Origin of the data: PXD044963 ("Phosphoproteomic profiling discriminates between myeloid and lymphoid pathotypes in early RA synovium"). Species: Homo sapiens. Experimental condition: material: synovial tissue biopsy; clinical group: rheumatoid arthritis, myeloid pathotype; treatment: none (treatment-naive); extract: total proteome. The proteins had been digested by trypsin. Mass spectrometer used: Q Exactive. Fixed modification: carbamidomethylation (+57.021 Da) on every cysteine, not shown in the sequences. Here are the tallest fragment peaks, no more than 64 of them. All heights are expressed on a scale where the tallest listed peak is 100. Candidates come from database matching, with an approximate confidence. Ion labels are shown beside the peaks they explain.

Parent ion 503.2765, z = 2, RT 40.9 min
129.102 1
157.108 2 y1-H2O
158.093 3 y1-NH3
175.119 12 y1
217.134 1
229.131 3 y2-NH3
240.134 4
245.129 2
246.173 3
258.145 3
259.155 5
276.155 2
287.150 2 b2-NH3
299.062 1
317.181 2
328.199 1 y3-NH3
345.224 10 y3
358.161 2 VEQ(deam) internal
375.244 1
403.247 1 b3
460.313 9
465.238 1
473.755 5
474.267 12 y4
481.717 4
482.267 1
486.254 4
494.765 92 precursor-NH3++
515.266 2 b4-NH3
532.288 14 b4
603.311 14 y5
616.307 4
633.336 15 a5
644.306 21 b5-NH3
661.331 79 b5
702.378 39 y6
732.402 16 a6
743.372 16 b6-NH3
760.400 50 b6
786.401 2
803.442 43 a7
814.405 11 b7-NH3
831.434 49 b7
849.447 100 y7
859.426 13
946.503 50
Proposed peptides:
* RFVEQ(deam)VAR, secure
PTMs: deamidation on Q5; Elemental formula: C44H72N14O13; Mass error: -1.9 ppm; Matched intensity: 84%; Backbone bonds with an ion: 7 of 7; Protein's organism: Homo sapiens; Observed mass: 1004.538 Da